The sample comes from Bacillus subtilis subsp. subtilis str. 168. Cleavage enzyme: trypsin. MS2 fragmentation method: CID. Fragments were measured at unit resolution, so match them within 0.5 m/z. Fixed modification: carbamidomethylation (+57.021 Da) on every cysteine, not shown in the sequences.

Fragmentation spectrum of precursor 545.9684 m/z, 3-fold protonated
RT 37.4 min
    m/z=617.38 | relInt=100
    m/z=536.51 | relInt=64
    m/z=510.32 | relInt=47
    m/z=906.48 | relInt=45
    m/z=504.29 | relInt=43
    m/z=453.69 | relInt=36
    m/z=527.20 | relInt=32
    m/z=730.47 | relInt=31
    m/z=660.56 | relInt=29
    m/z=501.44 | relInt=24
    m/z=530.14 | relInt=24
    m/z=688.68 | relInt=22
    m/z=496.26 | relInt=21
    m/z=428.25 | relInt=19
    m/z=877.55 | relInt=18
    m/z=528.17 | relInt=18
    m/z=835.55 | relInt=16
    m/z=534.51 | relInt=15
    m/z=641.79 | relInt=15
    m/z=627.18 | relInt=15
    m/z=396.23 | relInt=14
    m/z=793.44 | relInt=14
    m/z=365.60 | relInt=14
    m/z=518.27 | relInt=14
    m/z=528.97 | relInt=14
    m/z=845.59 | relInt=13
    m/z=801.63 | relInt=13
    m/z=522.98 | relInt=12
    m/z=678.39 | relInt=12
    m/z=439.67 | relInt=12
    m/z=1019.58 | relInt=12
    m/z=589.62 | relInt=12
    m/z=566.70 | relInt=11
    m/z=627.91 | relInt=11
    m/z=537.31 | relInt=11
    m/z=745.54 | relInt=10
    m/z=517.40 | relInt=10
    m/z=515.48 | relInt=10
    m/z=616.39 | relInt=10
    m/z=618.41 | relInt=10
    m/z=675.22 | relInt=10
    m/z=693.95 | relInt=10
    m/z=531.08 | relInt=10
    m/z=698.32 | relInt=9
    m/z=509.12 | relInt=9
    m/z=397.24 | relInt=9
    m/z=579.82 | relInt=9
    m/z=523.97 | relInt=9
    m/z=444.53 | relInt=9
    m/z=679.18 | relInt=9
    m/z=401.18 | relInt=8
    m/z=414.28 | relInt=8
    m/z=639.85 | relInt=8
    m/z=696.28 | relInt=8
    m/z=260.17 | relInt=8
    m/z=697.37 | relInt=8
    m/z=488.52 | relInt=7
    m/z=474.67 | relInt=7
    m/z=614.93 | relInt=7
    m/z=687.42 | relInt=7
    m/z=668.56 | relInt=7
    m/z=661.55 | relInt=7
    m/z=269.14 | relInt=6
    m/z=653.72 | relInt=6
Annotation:
  617.38 y5
  510.32 b10 2+
  906.48 b9
  504.29 y4
  453.69 b9 2+
  730.47 y6
  501.44 b10-H2O 2+
  835.55 b8
  801.63 y7
  1019.58 b10
  745.54 b14 2+
  618.41 y5 iso1
  401.18 y7 2+
  260.17 y2
  653.72 y12 2+
Top candidate: ISEHIPSAALIEDIK 99%
PTMs: none
Chemical formula: C73H122N18O24
Matched intensity: 38%
Backbone bonds with an ion: 7 of 14
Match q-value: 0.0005
Protein match: Small ribosomal subunit protein uS9 (rpsI, P21470)
Position in protein: 35-49
Taxon: Bacillus subtilis
Measured neutral mass: 1634.883 Da